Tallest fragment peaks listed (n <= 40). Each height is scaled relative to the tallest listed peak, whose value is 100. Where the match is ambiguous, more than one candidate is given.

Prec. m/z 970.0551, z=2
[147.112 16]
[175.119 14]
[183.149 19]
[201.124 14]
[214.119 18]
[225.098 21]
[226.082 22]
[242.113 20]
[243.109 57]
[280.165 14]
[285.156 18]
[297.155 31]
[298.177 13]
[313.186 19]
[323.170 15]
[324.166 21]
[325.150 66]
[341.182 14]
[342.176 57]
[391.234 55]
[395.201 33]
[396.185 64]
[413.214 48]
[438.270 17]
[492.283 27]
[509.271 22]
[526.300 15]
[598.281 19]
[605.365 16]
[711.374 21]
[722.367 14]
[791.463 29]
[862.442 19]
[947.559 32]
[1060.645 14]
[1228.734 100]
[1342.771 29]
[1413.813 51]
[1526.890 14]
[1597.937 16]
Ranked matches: {"QNVAIANPALGVSVLTPFK": "very high, 99%"}
PTMs: none; Formula: C89H147N23O25; Precursor mass error: +0.9 ppm; Cleavages seen: 13 of 18; Observed mass: 1938.096 Da
What each peak is: 147.112: y1, 391.234: y3, 492.283: y4, 605.365: y5, 791.463: y7, 947.559: y9, 1060.645: y10, 1228.734: y12, 1342.771: y13, 1413.813: y14, 1526.890: y15, 1597.937: y16, 243.109: b2, 342.176: b3, 413.214: b4, 526.300: b5, 711.374: b7, 225.098: b2-H2O, 226.082: b2-NH3, 324.166: b3-H2O, 325.150: b3-NH3, 395.201: b4-H2O, 396.185: b4-NH3, 509.271: b5-NH3, 862.442: b9-NH3, 214.119: internal-NV, 285.156: internal-NVA, 438.270: internal-PALGV

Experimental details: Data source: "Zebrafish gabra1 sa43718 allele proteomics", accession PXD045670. Sampled organism(s): Danio rerio. Recorded for this sample: material: whole brain homogenate. Proteins were subjected to digestion with trypsin. The peptides were measured on Q Exactive.